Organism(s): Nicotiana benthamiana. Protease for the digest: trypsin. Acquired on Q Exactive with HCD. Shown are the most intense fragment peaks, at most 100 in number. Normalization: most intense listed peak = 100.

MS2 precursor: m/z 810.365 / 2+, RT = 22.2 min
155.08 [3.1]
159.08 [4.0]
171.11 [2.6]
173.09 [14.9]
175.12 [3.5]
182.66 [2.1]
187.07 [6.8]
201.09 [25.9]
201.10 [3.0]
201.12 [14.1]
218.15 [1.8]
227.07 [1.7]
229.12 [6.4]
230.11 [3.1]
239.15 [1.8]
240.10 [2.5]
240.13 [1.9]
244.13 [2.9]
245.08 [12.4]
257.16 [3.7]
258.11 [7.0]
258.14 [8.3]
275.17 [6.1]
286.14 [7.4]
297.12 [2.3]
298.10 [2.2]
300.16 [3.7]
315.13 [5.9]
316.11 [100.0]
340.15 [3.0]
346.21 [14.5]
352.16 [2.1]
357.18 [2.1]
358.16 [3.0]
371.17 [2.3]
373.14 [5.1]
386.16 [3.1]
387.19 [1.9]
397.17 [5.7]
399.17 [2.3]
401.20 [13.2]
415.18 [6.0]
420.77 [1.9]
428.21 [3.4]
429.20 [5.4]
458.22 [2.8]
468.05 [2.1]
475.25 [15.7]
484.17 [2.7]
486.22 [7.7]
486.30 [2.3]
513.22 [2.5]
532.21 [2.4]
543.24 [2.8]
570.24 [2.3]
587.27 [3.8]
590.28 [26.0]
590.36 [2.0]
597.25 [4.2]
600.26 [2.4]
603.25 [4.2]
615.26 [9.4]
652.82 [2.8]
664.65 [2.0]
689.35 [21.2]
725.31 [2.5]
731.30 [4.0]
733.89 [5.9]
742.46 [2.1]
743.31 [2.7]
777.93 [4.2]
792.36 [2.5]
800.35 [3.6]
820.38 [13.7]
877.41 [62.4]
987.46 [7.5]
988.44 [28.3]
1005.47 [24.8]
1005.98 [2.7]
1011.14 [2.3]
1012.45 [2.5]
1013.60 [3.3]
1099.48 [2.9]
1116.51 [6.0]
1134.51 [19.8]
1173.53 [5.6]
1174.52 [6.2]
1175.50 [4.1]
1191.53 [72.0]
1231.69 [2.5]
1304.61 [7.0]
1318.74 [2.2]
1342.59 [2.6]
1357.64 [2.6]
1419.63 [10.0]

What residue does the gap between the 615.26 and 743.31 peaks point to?
The observed gap, 128.05, agrees with the residue mass of glutamine (Q), 128.06.

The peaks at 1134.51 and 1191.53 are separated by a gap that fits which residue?
Gap 57.02: glycine (G), residue mass 57.02.

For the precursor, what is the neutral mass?
Computed: 1618.715 Da. Method: (m/z − 1.00728) × 2.

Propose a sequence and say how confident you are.
AEDLGEQGMVDEAQK - firm

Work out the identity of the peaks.
159.08: internal GE-28; 171.11: internal LG; 173.09: a2; 187.07: internal GE; 201.09: b2; 201.12: internal DL-28; 227.07: internal ED-18; 229.12: internal DL; 230.11: internal EQ-28; 240.10: internal EQ-18; 245.08: internal ED; 257.16: y2-18; 258.11: internal EQ; 258.14: y2-17; 275.17: y2; 286.14: internal DLG; 297.12: internal GEQ-18; 298.10: b3-18; 300.16: internal LGE; 315.13: internal GEQ; 316.11: b3; 340.15: internal EDL-18; 346.21: y3; 358.16: internal EDL; 401.20: a4; 415.18: internal EDLG; 428.21: internal LGEQ; 429.20: b4; 458.22: y4-17; 475.25: y4; 486.22: b5; 587.27: y11-18^2+; 590.28: y5; 597.25: b6-18; 615.26: b6; 689.35: y6; 725.31: b7-18; 743.31: b7; 820.38: y7; 877.41: y8; 987.46: y9-18; 988.44: y9-17; 1005.47: y9; 1116.51: y10-18; 1134.51: y10; 1191.53: y11; 1304.61: y12; 1419.63: y13

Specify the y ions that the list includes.
y2, y3, y4, y5, y6, y7, y8, y9, y10, y11, y12 and y13.

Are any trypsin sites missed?
None were missed.

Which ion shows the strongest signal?
For m/z 316.11, the assignment is b3: the first 3 residues (AED), charge 1+.

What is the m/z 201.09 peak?
The ion b2 gives the peak at m/z 201.09; it corresponds to the first 2 residues (AE), charge 1+.